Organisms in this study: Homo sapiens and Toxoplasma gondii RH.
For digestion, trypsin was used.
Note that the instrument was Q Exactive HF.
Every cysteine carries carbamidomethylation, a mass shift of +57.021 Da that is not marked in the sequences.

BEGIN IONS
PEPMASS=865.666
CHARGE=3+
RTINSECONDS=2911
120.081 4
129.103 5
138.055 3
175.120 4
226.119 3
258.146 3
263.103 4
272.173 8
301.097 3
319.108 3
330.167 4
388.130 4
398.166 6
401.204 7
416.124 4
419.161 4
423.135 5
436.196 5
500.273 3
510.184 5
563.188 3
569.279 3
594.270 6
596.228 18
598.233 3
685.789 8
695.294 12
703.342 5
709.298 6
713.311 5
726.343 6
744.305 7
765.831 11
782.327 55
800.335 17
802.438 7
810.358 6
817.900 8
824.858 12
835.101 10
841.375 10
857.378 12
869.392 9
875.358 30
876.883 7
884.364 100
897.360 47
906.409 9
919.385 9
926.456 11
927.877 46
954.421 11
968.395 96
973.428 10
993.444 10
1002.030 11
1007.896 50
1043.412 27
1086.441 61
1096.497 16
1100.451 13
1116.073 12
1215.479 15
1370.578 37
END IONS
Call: FDCSACSPNADCNKADSVCTCR
Match confidence: very high
Chemical formula: C98H155N33O40S5
Matched intensity: 61%
Backbone bonds with an ion: 15 of 21
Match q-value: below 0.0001
Protein match: Microneme protein MIC12 (BN1205_109190, B9QP44)
Location: 187-208
Protein's organism: Toxoplasma gondii
Residues whose order the peaks leave open: F1-D2, P8-D11, C12-N13, T20-C21
Peak identities: 175.120 = y1+ +R, 436.196 = y3+ +TC, 596.228 = y4+ +C, 695.294 = y5+ +V, 782.327 = y6+ +S, 897.360 = y7+ +D, 968.395 = y8+ +A, 1096.497 = y9+ +K, 1370.578 = y11+ +CN, 685.789 = y11++, 884.364 = y15++, 927.877 = y16++ +S, 1007.896 = y17++ +C, 1043.412 = y18++ +A, 263.103 = b2+ +FD, 423.135 = b3+ +C, 875.358 = y15-H2O++, 563.188 = b5-H2O+, 301.097 = internal-CSA-H2O, 319.108 = internal-CSA, 398.166 = internal-PNAD, 120.081 = imm(F)